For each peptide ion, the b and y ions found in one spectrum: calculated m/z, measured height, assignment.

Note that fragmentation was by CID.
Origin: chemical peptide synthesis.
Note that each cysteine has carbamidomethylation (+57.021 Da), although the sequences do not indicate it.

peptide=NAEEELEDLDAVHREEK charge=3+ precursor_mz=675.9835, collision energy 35
315.130 , 3 (b3)
434.735 , 2 (y7(2+))
444.173 , 1 (b4)
492.249 , 1 (y8(2+))
548.791 , 4 (y9(2+))
573.215 , 1 (b5)
606.304 , 4 (y10(2+))
727.368 , 8 (y12(2+))
791.889 , 19 (y13(2+))
856.410 , 49 (y14(2+))
875.898 , 2 (b15(2+))
920.932 , 100 (y15(2+))
956.450 , 6 (y16(2+))

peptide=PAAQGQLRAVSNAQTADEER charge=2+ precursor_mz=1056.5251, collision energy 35
304.162 , 13 (y2)
368.193 , 3 (b4)
425.214 , 1 (b5)
433.204 , 61 (y3)
548.231 , 11 (y4)
553.273 , 4 (b6)
597.323 , 3 (b12(2+))
619.268 , 4 (y5)
632.841 , 3 (b13(2+))
645.800 , 2 (y12(2+))
666.357 , 4 (b7)
696.871 , 2 (b14(2+))
720.316 , 14 (y6)
747.395 , 2 (b15(2+))
780.392 , 8 (y14(2+))
782.913 , 1 (b16(2+))
822.458 , 18 (b8)
840.427 , 10 (b17(2+))
844.422 , 2 (y15(2+))
848.374 , 5 (y7)
872.932 , 9 (y16(2+))
893.495 , 10 (b9)
904.948 , 1 (b18(2+))
919.412 , 16 (y8)
936.962 , 5 (y17(2+))
969.469 , 4 (b19(2+))
972.480 , 9 (y18(2+))
992.564 , 35 (b10)
1007.999 , 8 (y19(2+))
1033.454 , 13 (y9)
1079.596 , 3 (b11)
1120.487 , 28 (y10)
1193.639 , 14 (b12)
1219.555 , 10 (y11)
1264.676 , 9 (b13)
1290.592 , 20 (y12)
1392.734 , 12 (b14)
1446.693 , 2 (y13)
1493.782 , 4 (b15)
1559.777 , 1 (y14)
1564.819 , 8 (b16)
1679.846 , 100 (b17)
1808.889 , 32 (b18)
1937.931 , 19 (b19)

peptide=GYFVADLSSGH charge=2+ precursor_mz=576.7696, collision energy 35
213.098 , 4 (y2)
221.092 , 7 (b2)
300.130 , 28 (y3)
368.160 , 42 (b3)
387.162 , 38 (y4)
467.229 , 81 (b4)
500.246 , 17 (y5)
538.266 , 35 (b5)
548.259 , 8 (y10(2+))
615.273 , 56 (y6)
653.293 , 9 (b6)
686.310 , 100 (y7)
766.377 , 38 (b7)
785.379 , 52 (y8)
853.409 , 37 (b8)
932.447 , 28 (y9)
940.441 , 3 (b9)

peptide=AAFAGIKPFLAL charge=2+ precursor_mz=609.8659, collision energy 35
203.139 , 9 (y2)
290.150 , 7 (b3)
316.223 , 2 (y3)
361.187 , 10 (b4)
418.208 , 8 (b5)
463.292 , 1 (y4)
508.800 , 20 (b10(2+))
531.293 , 51 (b6)
538.829 , 19 (y10(2+))
544.319 , 100 (b11(2+))
560.344 , 22 (y5)
574.347 , 3 (y11(2+))
659.388 , 9 (b7)
688.439 , 33 (y6)
801.523 , 12 (y7)
858.545 , 33 (y8)
903.509 , 5 (b9)
929.582 , 10 (y9)
1016.593 , 40 (b10)
1076.650 , 1 (y10)
1087.630 , 17 (b11)

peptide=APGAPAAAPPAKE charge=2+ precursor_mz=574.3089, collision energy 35
226.119 , 16 (b3)
276.155 , 4 (y2)
297.156 , 28 (b4)
394.208 , 12 (b5)
426.235 , 17 (y9(2+))
444.245 , 5 (y4)
461.753 , 2 (y10(2+))
465.246 , 8 (b6)
490.264 , 1 (y11(2+))
500.782 , 7 (b12(2+))
536.283 , 11 (b7)
538.790 , 29 (y12(2+))
541.298 , 45 (y5)
607.320 , 30 (b8)
612.335 , 8 (y6)
683.372 , 6 (y7)
704.373 , 6 (b9)
754.409 , 3 (y8)
801.425 , 2 (b10)
851.462 , 100 (y9)
872.462 , 26 (b11)
922.499 , 2 (y10)
979.521 , 11 (y11)
1000.557 , 2 (b12)

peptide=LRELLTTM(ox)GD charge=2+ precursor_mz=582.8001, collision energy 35
191.066 , 3 (y2)
270.192 , 3 (b2)
338.102 , 17 (y3)
399.235 , 4 (b3)
414.253 , 2 (b7(2+))
439.149 , 32 (y4)
487.771 , 23 (b8(2+))
512.319 , 27 (b4)
516.281 , 19 (b9(2+))
526.258 , 2 (y9(2+))
540.197 , 60 (y5)
625.403 , 100 (b5)
653.281 , 19 (y6)
726.451 , 55 (b6)
766.365 , 4 (y7)
827.499 , 26 (b7)
895.408 , 5 (y8)
974.534 , 16 (b8)

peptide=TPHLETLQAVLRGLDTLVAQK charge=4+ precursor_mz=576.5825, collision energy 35
199.108 , 2 (b2)
279.684 , 1 (y5(2+))
330.208 , 2 (y6(2+))
346.208 , 10 (y3)
387.721 , 22 (y7(2+))
396.716 , 14 (b7(2+))
405.247 , 6 (y11(3+))
438.270 , 6 (y12(3+))
444.263 , 3 (y8(2+))
445.277 , 48 (y4)
449.251 , 2 (b4)
453.930 , 5 (b12(3+))
460.745 , 44 (b8(2+))
461.949 , 8 (y13(3+))
472.774 , 3 (y9(2+))
496.264 , 25 (b9(2+))
504.635 , 38 (y14(3+))
510.631 , 6 (b14(3+))
542.330 , 7 (y15(3+))
545.798 , 21 (b10(2+))
548.974 , 11 (b15(3+))
550.825 , 5 (y10(2+))
558.361 , 45 (y5)
582.656 , 4 (b16(3+))
602.340 , 2 (b11(2+))
607.367 , 34 (y11(2+))
620.351 , 6 (b17(3+))
653.374 , 9 (b18(3+))
656.901 , 45 (y12(2+))
659.409 , 4 (y6)
677.053 , 3 (b19(3+))
679.341 , 9 (b6)
680.391 , 4 (b12(2+))
692.420 , 100 (y13(2+))
702.407 , 7 (y19(3+))
708.902 , 5 (b13(2+))
719.739 , 2 (b20(3+))
734.758 , 2 (y20(3+))
756.449 , 65 (y14(2+))
765.444 , 6 (b14(2+))
774.436 , 11 (y7)
792.425 , 15 (b7)
812.991 , 2 (y15(2+))
822.957 , 2 (b15(2+))
873.481 , 17 (b16(2+))
920.484 , 6 (b8)
930.023 , 9 (b17(2+))
944.541 , 1 (y9)
991.521 , 2 (b9)

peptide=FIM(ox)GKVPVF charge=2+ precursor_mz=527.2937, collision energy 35
166.086 , 9 (y1)
261.160 , 24 (b2)
265.155 , 3 (y2)
362.207 , 24 (y3)
395.220 , 14 (b7(2+))
397.217 , 41 (y7(2+))
408.195 , 30 (b3)
444.754 , 38 (b8(2+))
453.760 , 20 (y8(2+))
461.276 , 5 (y4)
465.217 , 2 (b4)
589.371 , 3 (y5)
593.312 , 7 (b5)
646.392 , 56 (y6)
692.380 , 27 (b6)
789.433 , 3 (b7)
793.428 , 100 (y7)
888.501 , 23 (b8)

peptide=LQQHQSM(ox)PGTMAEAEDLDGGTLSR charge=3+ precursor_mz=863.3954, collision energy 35
262.151 , 7 (y2)
353.180 , 1 (y7(2+))
370.208 , 3 (b3)
375.235 , 7 (y3)
409.722 , 4 (y8(2+))
435.200 , 1 (b7(2+))
476.283 , 12 (y4)
483.727 , 3 (b8(2+))
507.267 , 4 (b4)
512.237 , 3 (b9(2+))
531.757 , 3 (y10(2+))
533.304 , 19 (y5)
562.761 , 6 (b10(2+))
567.275 , 10 (y11(2+))
590.326 , 81 (y6)
628.282 , 10 (b11(2+))
631.797 , 8 (y12(2+))
635.326 , 11 (b5)
663.800 , 22 (b12(2+))
667.315 , 8 (y13(2+))
705.353 , 89 (y7)
722.358 , 22 (b6)
728.321 , 58 (b13(2+))
732.835 , 11 (y14(2+))
763.840 , 57 (b14(2+))
783.359 , 4 (y15(2+))
818.437 , 50 (y8)
828.361 , 65 (b15(2+))
869.393 , 1 (b7)
885.875 , 14 (b16(2+))
933.464 , 100 (y9)
942.417 , 68 (b17(2+))
966.446 , 4 (b8)
977.430 , 19 (y19(2+))
999.930 , 65 (b18(2+))
1023.468 , 4 (b9)
1028.441 , 17 (b19(2+))
1041.459 , 6 (y20(2+))
1056.952 , 11 (b20(2+))
1062.506 , 62 (y10)
1107.476 , 22 (b21(2+))
1109.989 , 10 (y21(2+))
1124.515 , 3 (b10)
1133.543 , 69 (y11)
1164.018 , 12 (b22(2+))
1174.018 , 14 (y22(2+))
1207.534 , 12 (b23(2+))
1238.047 , 4 (y23(2+))
1255.556 , 11 (b11)
1262.586 , 22 (y12)
1326.593 , 3 (b12)
1333.623 , 25 (y13)
1455.635 , 7 (b13)
1464.663 , 6 (y14)
1526.673 , 3 (b14)

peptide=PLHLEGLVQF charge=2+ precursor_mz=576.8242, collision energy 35
166.086 , 6 (y1)
211.144 , 13 (b2)
294.145 , 21 (y2)
324.179 , 1 (b6(2+))
348.203 , 5 (b3)
380.721 , 6 (b7(2+))
393.213 , 74 (y3)
430.255 , 19 (b8(2+))
461.287 , 6 (b4)
471.756 , 8 (y8(2+))
494.285 , 100 (b9(2+))
506.297 , 5 (y4)
528.298 , 4 (y9(2+))
563.319 , 28 (y5)
590.330 , 12 (b5)
647.351 , 3 (b6)
692.361 , 4 (y6)
760.435 , 33 (b7)
805.445 , 3 (y7)
859.504 , 73 (b8)
987.562 , 22 (b9)

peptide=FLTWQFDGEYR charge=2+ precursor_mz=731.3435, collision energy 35
261.160 , 17 (b2)
338.182 , 21 (y2)
362.207 , 21 (b3)
457.704 , 3 (y7(2+))
467.225 , 5 (y3)
524.246 , 32 (y4)
548.287 , 6 (b4)
550.743 , 8 (y8(2+))
601.267 , 62 (y9(2+))
639.273 , 36 (y5)
657.809 , 8 (y10(2+))
676.345 , 26 (b5)
786.342 , 100 (y6)
823.414 , 9 (b6)
914.400 , 94 (y7)
938.441 , 17 (b7)
995.462 , 2 (b8)
1100.480 , 61 (y8)
1124.505 , 11 (b9)
1201.527 , 76 (y9)
1287.568 , 5 (b10)